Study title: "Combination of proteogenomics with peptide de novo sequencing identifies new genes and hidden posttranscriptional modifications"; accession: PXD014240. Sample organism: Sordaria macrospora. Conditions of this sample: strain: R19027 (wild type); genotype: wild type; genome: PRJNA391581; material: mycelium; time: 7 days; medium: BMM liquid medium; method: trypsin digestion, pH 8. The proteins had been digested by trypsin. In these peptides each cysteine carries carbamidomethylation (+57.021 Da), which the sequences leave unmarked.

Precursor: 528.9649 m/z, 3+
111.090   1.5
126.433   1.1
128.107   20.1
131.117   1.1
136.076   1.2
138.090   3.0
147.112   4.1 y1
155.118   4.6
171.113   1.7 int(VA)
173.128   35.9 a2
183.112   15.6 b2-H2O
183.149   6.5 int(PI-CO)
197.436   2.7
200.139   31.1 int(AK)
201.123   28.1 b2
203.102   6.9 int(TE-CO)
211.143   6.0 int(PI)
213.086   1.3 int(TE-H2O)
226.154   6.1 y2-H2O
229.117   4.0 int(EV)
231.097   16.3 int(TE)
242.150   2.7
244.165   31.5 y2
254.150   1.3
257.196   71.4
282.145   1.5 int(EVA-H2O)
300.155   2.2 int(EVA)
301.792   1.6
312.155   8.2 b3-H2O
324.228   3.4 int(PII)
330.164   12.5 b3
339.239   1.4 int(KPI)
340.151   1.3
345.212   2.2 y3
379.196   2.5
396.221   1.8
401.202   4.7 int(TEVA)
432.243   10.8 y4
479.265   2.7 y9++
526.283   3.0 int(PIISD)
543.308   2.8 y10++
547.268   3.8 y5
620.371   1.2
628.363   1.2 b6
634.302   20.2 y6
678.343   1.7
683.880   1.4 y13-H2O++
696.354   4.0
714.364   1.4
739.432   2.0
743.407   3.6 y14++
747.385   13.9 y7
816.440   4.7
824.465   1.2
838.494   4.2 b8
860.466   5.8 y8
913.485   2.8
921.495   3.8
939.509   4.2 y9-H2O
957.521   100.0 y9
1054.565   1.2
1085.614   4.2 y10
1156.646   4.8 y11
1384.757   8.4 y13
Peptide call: VTEVAKPIISDSTPK
Conf.: 99%
Other contenders: n/a
Molecular formula: C70H121N17O24
Mass error: -2.6 ppm
Cleavages seen: 14 of 14
Protein: Uncharacterized protein (SMACR_03978, A0A8S9A0S3)
Location: 1043-1057
Taxon: Sordaria macrospora
Neutral mass: 1583.873 Da